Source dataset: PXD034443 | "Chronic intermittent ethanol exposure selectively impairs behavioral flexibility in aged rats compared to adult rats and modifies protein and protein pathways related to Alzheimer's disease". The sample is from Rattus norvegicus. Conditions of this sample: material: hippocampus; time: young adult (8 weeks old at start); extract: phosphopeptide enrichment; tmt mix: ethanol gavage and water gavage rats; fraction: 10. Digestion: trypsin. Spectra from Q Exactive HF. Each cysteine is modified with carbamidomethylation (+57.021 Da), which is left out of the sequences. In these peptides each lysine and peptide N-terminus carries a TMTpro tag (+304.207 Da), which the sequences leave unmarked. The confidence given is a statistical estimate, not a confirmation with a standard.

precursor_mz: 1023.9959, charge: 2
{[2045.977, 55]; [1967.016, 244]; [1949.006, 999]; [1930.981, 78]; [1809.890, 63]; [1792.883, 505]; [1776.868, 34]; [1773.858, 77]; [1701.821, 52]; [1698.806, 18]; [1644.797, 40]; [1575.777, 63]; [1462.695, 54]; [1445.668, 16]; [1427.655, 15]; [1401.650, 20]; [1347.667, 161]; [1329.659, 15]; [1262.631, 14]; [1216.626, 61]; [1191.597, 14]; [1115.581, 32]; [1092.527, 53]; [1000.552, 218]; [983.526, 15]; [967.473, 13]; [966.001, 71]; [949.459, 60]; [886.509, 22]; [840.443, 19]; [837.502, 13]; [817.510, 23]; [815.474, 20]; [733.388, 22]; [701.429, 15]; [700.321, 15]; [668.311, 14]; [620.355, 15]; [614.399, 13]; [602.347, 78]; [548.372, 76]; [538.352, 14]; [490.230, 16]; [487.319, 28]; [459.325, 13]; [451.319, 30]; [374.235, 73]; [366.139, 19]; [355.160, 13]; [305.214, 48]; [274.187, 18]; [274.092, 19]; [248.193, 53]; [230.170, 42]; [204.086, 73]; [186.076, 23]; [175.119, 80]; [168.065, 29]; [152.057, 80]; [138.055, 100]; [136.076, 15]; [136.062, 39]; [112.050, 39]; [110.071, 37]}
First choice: S[Phospho]LDMTDNANSQLVVR
Reliability: 0.99
Competing matches: -
Error: -0.3 ppm
Intensity explained: 24%
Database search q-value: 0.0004
Source protein: Rho guanine nucleotide exchange factor 7 (Arhgef7, A0A8I6AP31)
Location: 223-237
Species: Rattus norvegicus
Precursor neutral mass: 2045.977 Da
Matched peaks: 175.119 y1; 274.187 y2; 305.214 cleaved tag; 487.319 b2-H3PO4; 602.347 b3-H3PO4; 614.399 y5; 700.321 b3; 701.429 y6; 733.388 b4-H3PO4; 815.474 y7; 886.509 y8; 949.459 b6-H3PO4; 983.526 y9-NH3; 1000.552 y9; 1115.581 y10; 1216.626 y11; 1329.659 y12-H2O; 1347.667 y12; 1445.668 y13-NH3; 1462.695 y13; 1575.777 y14